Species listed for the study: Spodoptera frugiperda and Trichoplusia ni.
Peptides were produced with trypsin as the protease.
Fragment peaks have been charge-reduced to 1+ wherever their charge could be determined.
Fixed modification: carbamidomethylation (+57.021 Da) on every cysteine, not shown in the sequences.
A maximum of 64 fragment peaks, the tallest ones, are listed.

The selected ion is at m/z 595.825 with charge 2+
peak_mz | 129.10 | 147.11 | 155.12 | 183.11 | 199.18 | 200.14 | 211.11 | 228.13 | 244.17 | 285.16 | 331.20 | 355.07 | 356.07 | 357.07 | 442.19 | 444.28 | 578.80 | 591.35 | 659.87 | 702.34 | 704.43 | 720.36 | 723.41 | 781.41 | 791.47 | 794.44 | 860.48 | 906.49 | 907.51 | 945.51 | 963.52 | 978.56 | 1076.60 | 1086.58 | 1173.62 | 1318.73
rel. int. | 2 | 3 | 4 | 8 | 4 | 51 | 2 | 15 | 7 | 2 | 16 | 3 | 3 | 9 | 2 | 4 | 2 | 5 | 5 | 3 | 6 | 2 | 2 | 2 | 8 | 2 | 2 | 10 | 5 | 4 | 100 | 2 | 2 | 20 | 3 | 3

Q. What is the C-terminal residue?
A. Lysine (K)

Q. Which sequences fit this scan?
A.
1. NLGN(+0.98)SLFISPK, probability 99%

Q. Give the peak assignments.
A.
963.52	y9
200.14	a2
331.20	y3
228.13	b2
906.49	y8
791.47	y7
244.17	y2
704.43	y6
591.35	y5
945.51	y9-H2O
444.28	y4
147.11	y1
1076.60	y10
211.11	b2-NH3
285.16	b3
129.10	y1-H2O

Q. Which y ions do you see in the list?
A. y1, y2, y3, y4, y5, y6, y7, y8, y9 and y10.

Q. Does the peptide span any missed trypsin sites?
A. No.

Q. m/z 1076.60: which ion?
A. For m/z 1076.60, the assignment is y10: the last 10 residues (LGNSLFISPK), charge 1+.